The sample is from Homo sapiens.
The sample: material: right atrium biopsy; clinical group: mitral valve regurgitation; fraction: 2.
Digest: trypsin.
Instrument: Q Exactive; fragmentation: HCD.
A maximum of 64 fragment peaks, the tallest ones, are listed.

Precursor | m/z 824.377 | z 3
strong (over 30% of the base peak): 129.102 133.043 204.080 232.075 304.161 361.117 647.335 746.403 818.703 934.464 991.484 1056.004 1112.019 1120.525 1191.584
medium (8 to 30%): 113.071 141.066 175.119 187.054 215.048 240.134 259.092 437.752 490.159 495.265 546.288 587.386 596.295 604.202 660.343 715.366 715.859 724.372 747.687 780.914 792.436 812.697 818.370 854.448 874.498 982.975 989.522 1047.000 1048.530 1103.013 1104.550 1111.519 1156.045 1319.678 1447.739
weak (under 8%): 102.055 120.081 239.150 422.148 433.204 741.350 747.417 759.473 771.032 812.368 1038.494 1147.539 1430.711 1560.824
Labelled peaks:
175.12  y1
304.16  y2
433.20  y3
546.29  y4
647.34  y5
746.40  y6
874.50  y7
437.75  y7(2+)
989.52  y8
495.27  y8(2+)
1104.55  y9
1191.58  y10
596.30  y10(2+)
1319.68  y11
660.34  y11(2+)
1447.74  y12
724.37  y12(2+)
1560.82  y13
780.91  y13(2+)
854.45  y14(2+)
934.46  y15(2+)
991.48  y16(2+)
1056.00  y17(2+)
1120.53  y18(2+)
1156.05  y19(2+)
771.03  y19(3+)
232.08  b2
361.12  b3
490.16  b4
604.20  b5
1430.71  y12-NH3
715.37  y12-H2O(2+)
715.86  y12-NH3(2+)
982.98  y16-NH3(2+)
1047.00  y17-H2O(2+)
1111.52  y18-H2O(2+)
1112.02  y18-NH3(2+)
1147.54  y19-NH3(2+)
133.04  a1
204.08  a2
818.37  parent-H2O(3+)
818.70  parent-NH3(3+)
259.09  int(EE)
422.15  int(NC(+57.02)F)
102.06  imm E
120.08  imm F
Candidate: C(+57.02)AEENC(+57.02)FIQKSDDKVTLEER (99%)
Elemental formula: C101H163N29O39S2
Theoretical neutral mass: 2470.1104 Da
Bonds covered: 19 of 19
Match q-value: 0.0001
Source protein: Complement C3 (C3, P01024)
Protein's organism: Homo sapiens
Precursor neutral mass: 2470.109 Da